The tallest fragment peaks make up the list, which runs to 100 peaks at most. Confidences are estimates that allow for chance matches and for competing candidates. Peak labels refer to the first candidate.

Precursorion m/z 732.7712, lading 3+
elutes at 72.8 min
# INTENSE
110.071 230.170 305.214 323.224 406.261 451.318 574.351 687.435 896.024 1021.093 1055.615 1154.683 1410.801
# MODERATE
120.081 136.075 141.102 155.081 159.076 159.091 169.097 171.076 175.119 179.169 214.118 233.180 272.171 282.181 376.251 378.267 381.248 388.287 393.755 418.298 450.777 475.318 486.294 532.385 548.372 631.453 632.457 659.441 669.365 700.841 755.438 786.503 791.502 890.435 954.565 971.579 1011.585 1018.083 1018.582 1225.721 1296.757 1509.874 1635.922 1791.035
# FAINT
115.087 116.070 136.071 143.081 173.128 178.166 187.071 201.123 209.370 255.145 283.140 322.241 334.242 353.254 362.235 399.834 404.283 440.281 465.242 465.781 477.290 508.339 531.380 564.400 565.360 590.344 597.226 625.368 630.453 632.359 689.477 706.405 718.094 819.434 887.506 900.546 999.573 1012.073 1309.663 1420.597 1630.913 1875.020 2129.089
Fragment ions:
  115.087 internal AA-28
  136.075 immonium Y
  141.102 internal PA-28
  143.081 internal AA
  169.097 internal PA
  173.128 internal VT-28
  175.119 y1
  201.123 internal VT
  214.118 internal VN
  255.145 y2-17
  272.171 y2
  282.181 internal PAL
  305.214 cleaved tag
  378.267 a1
  381.248 internal PALV
  406.261 b1
  475.318 a2
  574.351 b3
  659.441 a4
  687.435 b4
  755.438 y11(2+)
  786.503 b5
  791.502 y4
  887.506 y14-17(2+)
  896.024 y14(2+)
  900.546 b6
  954.565 y5
  971.579 b7
  1055.615 y6
  1154.683 y7
  1225.721 y8
  1296.757 y9
  1410.801 y10
  1509.874 y11
  1791.035 y14
Best hit: (tmtpro)-TPALVNAAVTYSK(tmtpro)PR
Reliability: 99%
Other candidates: none found
Chemical formula: C87[13C]14H168N22[15N]4O27
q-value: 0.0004
Source protein: ATP synthase F(0) complex subunit g, mitochondrial (ATP5MG, O75964)
Protein positions: 12-26
Order not fixed by the main ion series: P2-A3, S12-K13

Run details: The biological source of the sample is Homo sapiens. The sample was digested using trypsin. Instrument: Orbitrap Exploris 480 (fragmentation by HCD).